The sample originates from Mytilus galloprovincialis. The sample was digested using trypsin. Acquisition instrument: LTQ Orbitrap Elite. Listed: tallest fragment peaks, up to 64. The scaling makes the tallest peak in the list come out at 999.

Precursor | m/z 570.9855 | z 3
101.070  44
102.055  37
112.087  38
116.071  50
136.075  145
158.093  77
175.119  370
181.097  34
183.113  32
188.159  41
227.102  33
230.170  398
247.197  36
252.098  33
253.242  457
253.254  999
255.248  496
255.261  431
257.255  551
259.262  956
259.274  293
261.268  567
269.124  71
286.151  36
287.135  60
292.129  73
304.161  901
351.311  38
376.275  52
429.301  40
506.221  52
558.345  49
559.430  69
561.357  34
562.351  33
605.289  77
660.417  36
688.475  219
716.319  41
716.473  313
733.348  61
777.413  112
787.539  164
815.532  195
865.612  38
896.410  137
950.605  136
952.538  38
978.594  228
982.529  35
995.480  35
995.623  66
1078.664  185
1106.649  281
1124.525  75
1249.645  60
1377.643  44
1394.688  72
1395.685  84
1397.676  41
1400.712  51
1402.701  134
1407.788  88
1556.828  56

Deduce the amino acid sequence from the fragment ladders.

Precursor m/z 570.9855 at 3+ works out to 1709.935 Da neutral mass.

y series, C-terminal residue first, counted from water plus a proton (19.018):
y1 175.119: +156.101 = R
y2 304.161: +129.042 = E
y4 506.221: +202.060 = perhaps A + M, or D + S (order unknown)
y5 605.289: +99.068 = V
y6 733.348: +128.059 = Q
y7 896.410: +163.062 = Y
y8 995.480: +99.070 = V
y9 1124.525: +129.045 = E
From the last y ion to the intact peptide (MH+): 586.42 = K(+229.16) with the terminal +229.16

Series: b; read from: N-terminus; start: a proton (1.007):
b2 716.473: +715.466 = perhaps E + K(+229.16), after taking off the terminal +229.16 (order unknown)
b3 815.532: +99.059 = V
b4 978.594: +163.062 = Y
b? 1407.788: +429.194 = a gap, not read here
Gap from the last b ion to MH+ - H2O: 285.14 = perhaps E + R, or V + W (order unknown)

Reading, N- to C-terminus: [+229.1629]-K[+229.1629]EVYQV<202.060>ER (unresolved stretches are given as masses).

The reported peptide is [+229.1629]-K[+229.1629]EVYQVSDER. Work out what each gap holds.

SD weighs 202.059, for the gap of 202.060.
Total: 1709.935 Da calculated, 1709.935 Da from the precursor.

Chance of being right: 0.99
Matched peaks: 101.070 = Imm-Q | 102.055 = Imm-E | 112.087 = Imm-R-NH3 | 136.075 = Imm-Y | 158.093 = y_1-NH3 | 175.119 = y_1 | 230.170 = tag ion | 286.151 = y_2-H2O | 287.135 = y_2-NH3 | 304.161 = y_2 | 506.221 = y_4 | 559.430 = a_1 | 605.289 = y_5 | 688.475 = a_2 | 716.319 = y_6-NH3 | 716.473 = b_2 | 733.348 = y_6 | 787.539 = a_3 | 815.532 = b_3 | 896.410 = y_7 | 950.605 = a_4 | 978.594 = b_4 | 995.480 = y_8 | 1124.525 = y_9 | 1407.788 = b_8